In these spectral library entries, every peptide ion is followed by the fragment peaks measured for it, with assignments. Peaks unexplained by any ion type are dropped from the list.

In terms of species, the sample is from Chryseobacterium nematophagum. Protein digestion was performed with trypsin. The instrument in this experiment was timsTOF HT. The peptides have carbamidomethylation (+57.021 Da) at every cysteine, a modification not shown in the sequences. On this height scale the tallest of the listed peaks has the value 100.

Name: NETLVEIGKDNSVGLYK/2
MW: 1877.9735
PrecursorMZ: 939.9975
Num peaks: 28
310.174 45 y2
327.134 28 b3-H2O
345.146 21 b3
440.215 100 b4-H2O
458.225 13 b4
480.278 30 y4
557.291 38 b5
579.349 30 y5
641.811 8 b12-H2O++
642.319 8 b12-NH3++
668.325 14 b6-H2O
669.311 31 b6-NH3
686.334 8 b6
711.387 16 y13++
780.431 16 y7
782.395 13 b7-NH3
799.426 43 b7
818.453 37 y15++
818.948 55 y15++ isotope
856.435 13 b8
874.462 10 y16-NH3++
895.444 10 y8
1023.534 10 y9
1080.573 89 y10
1193.655 25 y11
1322.686 36 y12
1421.773 17 y13
1456.725 24 b14
Probability: 99%

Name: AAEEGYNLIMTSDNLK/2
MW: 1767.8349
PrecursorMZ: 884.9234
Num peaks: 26
374.237 6 y3
401.168 7 b4
458.186 13 b5
489.263 5 y4
576.299 29 y5
593.257 16 a6
621.252 20 b6
677.346 28 y6
718.264 10 b7-NH3
735.291 17 b7
740.364 5 y13-H2O++
790.374 6 y7-H2O
805.373 6 y14-NH3++
808.387 100 y7
813.886 5 y14++
830.377 6 b8-H2O
831.354 6 b8-NH3
848.380 43 b8
921.470 68 y8
943.451 5 b9-H2O
961.461 16 b9
1034.555 10 y9
1092.505 8 b10
1148.595 48 y10
1368.685 23 y12
1497.725 10 y13
Probability: 99%